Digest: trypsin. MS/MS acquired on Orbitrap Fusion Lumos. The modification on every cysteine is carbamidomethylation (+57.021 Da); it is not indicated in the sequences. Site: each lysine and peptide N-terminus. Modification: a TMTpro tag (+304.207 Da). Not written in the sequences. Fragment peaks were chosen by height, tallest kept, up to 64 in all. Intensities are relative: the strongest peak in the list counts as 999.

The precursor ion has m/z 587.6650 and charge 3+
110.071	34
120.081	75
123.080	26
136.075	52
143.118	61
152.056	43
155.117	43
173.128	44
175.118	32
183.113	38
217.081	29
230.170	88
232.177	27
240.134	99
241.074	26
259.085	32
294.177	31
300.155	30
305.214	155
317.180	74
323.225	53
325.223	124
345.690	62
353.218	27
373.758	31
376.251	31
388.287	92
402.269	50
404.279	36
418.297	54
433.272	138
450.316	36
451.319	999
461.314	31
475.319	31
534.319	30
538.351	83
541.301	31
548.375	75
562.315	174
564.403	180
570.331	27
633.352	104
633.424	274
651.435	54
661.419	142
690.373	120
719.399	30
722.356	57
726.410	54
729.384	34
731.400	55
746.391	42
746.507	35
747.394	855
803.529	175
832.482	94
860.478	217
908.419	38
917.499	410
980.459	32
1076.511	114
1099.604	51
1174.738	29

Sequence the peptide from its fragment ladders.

The precursor's neutral mass is 1759.973 Da, given m/z 587.6650 and charge 3+.

y series, read from the C-terminus, beginning at water plus a proton (19.018):
y1 451.319: +432.301 = K(+304.21)
y2 564.403: +113.084 = L/I
y3 731.400: +166.997 = S(+79.97)
Difference between MH+ and the last y ion: 1029.58 = a gap of unknown composition

Reading from the N-terminal end, the b series starts at a proton (1.007):
b1 433.272: +432.265 = Q with the terminal +304.21
b2 562.315: +129.043 = E
b3 633.352: +71.037 = A
b4 690.373: +57.021 = G
b5 747.394: +57.021 = G
b6 860.478: +113.084 = L/I
b7 917.499: +57.021 = G

Given the precursor mass, the b ion at 917.499 and the y ion at 731.400 break bonds that are 113.09 apart: L/I

QEAGGLGIS[Phospho]IK matches; calculated mass 1759.973 Da. The mass differences alone cannot distinguish L from I.

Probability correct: 99%
Matched peaks:
- 451.319: y1 +K
- 564.403: y2 +I
- 731.400: y3 +S[Phospho]
- 433.272: b1 +Q
- 562.315: b2 +E
- 633.352: b3 +A
- 690.373: b4 +G
- 747.394: b5 +G
- 860.478: b6 +L
- 917.499: b7 +G
- 633.424: y3-H3PO4
- 746.507: y4-H3PO4
- 373.758: y4-H3PO4++
- 803.529: y5-H3PO4
- 402.269: y5-H3PO4++
- 729.384: b5-H2O
- 1099.604: b9-H3PO4
- 534.319: a2
- 719.399: a5
- 832.482: a6
- 305.214: whole tag